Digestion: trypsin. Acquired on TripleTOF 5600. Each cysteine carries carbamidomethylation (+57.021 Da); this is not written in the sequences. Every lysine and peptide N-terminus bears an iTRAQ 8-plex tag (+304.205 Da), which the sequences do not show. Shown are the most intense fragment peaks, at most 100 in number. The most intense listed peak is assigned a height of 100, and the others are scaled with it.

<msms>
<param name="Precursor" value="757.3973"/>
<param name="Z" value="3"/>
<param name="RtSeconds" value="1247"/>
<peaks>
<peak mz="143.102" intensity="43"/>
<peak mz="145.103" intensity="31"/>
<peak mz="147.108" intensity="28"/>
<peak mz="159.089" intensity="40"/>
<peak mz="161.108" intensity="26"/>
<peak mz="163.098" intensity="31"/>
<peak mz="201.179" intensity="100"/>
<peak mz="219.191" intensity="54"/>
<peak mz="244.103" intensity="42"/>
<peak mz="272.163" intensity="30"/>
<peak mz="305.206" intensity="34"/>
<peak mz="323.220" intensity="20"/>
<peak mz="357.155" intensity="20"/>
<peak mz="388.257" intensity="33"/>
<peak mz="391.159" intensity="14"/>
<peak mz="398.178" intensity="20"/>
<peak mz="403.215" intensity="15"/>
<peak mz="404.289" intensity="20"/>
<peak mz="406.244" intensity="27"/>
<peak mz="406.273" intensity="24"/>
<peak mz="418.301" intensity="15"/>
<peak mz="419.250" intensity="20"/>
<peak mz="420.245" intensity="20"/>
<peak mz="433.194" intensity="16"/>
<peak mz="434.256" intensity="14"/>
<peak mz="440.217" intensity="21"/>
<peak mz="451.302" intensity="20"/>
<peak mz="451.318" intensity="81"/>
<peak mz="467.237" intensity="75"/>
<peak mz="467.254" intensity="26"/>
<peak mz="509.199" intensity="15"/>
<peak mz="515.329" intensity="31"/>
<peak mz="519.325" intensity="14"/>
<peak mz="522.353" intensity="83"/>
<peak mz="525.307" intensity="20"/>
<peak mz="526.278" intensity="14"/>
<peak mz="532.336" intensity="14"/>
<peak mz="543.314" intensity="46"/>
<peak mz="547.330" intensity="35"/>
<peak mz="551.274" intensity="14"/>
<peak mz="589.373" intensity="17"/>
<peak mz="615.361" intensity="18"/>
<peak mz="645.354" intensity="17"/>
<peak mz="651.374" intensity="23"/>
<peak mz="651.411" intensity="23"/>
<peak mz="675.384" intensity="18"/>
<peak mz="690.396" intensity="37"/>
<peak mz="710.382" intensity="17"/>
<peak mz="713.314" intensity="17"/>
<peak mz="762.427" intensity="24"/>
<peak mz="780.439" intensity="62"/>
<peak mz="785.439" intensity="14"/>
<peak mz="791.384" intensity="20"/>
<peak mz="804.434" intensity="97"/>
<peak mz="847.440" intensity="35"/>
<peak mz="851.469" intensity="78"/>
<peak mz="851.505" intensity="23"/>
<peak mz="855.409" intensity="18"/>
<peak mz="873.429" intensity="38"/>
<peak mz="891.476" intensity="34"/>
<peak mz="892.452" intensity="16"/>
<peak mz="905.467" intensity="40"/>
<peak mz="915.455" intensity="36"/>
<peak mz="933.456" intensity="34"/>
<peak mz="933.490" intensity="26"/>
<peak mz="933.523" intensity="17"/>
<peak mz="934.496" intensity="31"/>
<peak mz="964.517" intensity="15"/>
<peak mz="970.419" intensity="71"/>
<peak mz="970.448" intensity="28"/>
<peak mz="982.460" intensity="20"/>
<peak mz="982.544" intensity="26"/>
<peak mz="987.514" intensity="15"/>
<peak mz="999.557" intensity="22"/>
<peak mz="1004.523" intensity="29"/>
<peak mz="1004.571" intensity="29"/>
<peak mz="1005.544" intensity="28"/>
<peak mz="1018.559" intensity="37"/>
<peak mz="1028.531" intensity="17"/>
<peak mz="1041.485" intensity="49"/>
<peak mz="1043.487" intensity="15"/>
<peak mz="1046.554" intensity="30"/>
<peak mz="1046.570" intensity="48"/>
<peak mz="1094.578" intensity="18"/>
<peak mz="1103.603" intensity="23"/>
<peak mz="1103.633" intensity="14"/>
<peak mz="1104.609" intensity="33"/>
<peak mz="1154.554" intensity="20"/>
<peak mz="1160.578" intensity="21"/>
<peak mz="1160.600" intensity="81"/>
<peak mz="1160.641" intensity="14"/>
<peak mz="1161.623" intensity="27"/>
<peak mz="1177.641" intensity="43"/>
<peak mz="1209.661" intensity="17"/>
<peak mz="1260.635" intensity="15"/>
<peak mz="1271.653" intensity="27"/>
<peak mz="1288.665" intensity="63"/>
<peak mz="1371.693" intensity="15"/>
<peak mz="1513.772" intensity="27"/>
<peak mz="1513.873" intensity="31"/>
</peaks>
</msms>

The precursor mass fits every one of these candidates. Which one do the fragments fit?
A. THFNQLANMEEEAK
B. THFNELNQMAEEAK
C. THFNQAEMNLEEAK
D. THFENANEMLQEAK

It is B, THFNELNQMAEEAK. Looking at matched b and y ions, we get 8 for A, 13 for B, 7 for C and 8 for D.

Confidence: 99%
What each peak is:
272.163,b2++
391.159,int. FNE
451.318,y1
467.237,b5++
515.329,a2
522.353,y2
525.307,b2-H2O
543.314,b2
690.396,b3
762.427,y4-H2O
780.439,y4
804.434,b4
851.469,y5
915.455,b5-H2O
933.456,b5
964.517,y6-H2O
1018.559,a6
1028.531,b6-H2O
1046.554,b6
1160.600,b7
1271.653,b8-NH3
1288.665,b8